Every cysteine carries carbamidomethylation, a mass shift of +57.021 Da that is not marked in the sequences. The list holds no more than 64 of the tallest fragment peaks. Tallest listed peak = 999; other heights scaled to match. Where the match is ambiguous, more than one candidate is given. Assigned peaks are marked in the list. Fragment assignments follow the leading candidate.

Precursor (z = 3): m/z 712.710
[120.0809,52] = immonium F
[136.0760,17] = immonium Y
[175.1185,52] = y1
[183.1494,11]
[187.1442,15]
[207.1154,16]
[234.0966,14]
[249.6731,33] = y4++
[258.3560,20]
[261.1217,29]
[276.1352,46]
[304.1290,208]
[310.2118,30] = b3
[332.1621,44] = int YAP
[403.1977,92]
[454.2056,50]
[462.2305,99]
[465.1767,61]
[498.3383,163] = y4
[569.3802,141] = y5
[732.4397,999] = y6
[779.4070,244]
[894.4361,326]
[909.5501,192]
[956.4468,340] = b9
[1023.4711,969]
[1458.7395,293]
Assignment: VPIVCTGNDFSTLYAPLIR
How sure: 90%
Modifications: only the fixed ones
Backbone bonds with an ion: 6 of 18
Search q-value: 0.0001
Residues whose order the peaks leave open: V1-I3, V4-D9, F10-L13, P16-I18

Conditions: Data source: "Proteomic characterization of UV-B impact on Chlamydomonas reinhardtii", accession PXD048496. Species: Chlamydomonas reinhardtii. The sample: material: cells, membrane-enriched pellet; treatment: control (UV-B blocked); time: 16 h; medium: High Salt Medium. Proteins were subjected to digestion with trypsin. Which instrument? Q Exactive HF.